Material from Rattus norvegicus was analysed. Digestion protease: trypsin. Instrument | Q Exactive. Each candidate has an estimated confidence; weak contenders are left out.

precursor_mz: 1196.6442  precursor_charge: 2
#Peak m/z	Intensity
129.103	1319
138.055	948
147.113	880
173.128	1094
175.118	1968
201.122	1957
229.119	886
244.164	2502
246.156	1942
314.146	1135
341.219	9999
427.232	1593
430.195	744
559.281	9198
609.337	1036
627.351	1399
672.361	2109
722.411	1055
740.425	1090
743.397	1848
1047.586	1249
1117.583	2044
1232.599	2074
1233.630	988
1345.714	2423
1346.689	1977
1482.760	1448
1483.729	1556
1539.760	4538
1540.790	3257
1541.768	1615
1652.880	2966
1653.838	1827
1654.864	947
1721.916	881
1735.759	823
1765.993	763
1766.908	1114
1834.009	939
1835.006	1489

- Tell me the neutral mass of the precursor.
  That works out to 2391.274 Da: (m/z − 1.00728) × 2.

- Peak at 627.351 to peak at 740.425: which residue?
  The gap amounts to 113.074; the matching residue is leucine or isoleucine (L/I) at residue mass 113.084.

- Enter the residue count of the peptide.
  It contains 23 residues.

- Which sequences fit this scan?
  TVLGQQILGHLDSSSLALPSEAR (prob. 99%)

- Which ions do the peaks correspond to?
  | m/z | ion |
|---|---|
| 173.13 | a2 |
| 175.12 | y1 |
| 201.12 | b2 |
| 229.12 | internal LD |
| 246.16 | y2 |
| 314.15 | internal GQQ |
| 559.28 | y5 |
| 609.34 | b6-H2O |
| 627.35 | b6 |
| 672.36 | y6 |
| 722.41 | b7-H2O |
| 740.43 | b7 |
| 743.40 | y7 |
| 1047.59 | b10 |
| 1117.58 | y11 |
| 1232.60 | y12 |
| 1345.71 | y13 |
| 1482.76 | y14 |
| 1539.76 | y15 |
| 1652.88 | y16 |
| 1834.01 | b18 |
| 1835.01 | b18 13C |

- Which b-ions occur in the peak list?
  b2, b6, b7, b10 and b18.

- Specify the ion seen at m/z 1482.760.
  The identity of the m/z 1482.760 peak is y14: the last 14 residues (HLDSSSLALPSEAR), charge 1+.